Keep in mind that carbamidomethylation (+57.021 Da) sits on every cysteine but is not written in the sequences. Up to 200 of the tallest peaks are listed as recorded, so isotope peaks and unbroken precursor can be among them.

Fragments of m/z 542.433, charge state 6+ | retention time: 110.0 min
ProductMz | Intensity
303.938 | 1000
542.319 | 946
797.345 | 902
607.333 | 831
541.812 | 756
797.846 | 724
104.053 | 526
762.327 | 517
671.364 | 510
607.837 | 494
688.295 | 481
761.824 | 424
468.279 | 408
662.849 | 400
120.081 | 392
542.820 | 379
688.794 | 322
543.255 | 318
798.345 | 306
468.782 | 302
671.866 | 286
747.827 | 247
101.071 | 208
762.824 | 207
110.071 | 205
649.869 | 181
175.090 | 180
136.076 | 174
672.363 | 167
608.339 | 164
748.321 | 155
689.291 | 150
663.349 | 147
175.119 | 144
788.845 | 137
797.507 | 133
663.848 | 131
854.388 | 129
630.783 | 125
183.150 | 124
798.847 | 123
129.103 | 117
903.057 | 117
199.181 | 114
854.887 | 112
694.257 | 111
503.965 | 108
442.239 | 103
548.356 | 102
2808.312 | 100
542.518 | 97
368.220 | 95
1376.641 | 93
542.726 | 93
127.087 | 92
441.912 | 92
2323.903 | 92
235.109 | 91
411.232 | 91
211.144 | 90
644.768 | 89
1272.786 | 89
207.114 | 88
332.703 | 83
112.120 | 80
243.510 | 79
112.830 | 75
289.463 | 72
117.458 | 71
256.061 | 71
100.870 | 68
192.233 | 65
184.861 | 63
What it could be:
1) SFCHFTTHLEDFAIAMQMFSLAHRPVR: 0.90
Modified residues: only the fixed ones; Chemical formula: C146H217N41O38S3; Calculated monoisotopic mass: 3248.5470 Da; Explained intensity: 57%; Bond coverage: 11 of 26; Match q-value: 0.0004; Protein's organism: Mus musculus; Residues the ladder does not order: S1-F2, C3-E10, I14-M16, M18-F19, S20-L21, H23-V26
Explained peaks:
- 797.345: b13 2+
- 607.333: y10 2+
- 797.846: b13 2+ M+1
- 104.053: imm. M
- 762.327: b12 2+ M+1
- 671.364: y11 2+
- 607.837: y10 2+ M+1
- 688.295: b11 2+
- 761.824: b12 2+
- 468.279: y8 2+
- 662.849: y11-NH3 2+
- 120.081: imm. F
- 688.794: b11 2+ M+1
- 798.345: b13 2+ M+2
- 468.782: y8 2+ M+1
- 671.866: y11 2+ M+1
- 101.071: imm. Q
- 762.824: b12 2+ M+2
- 110.071: imm. H
- 672.363: y11 2+ M+2
- 608.339: y10 2+ M+2
- 689.291: b11 2+ M+2
- 663.349: y11-NH3 2+ M+1
- 175.119: y1
- 663.848: y11-NH3 2+ M+2
- 630.783: b10 2+
- 798.847: b13 2+ M+3
- 368.220: y6 2+
- 235.109: b2
- 207.114: a2
- 332.703: y5 2+

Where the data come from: The sample analysed here came from Mus musculus. The sample: genotype: wild type; health: healthy. The digest was prepared with trypsin. For these measurements the instrument was Q Exactive HF-X and fragmentation was done by HCD.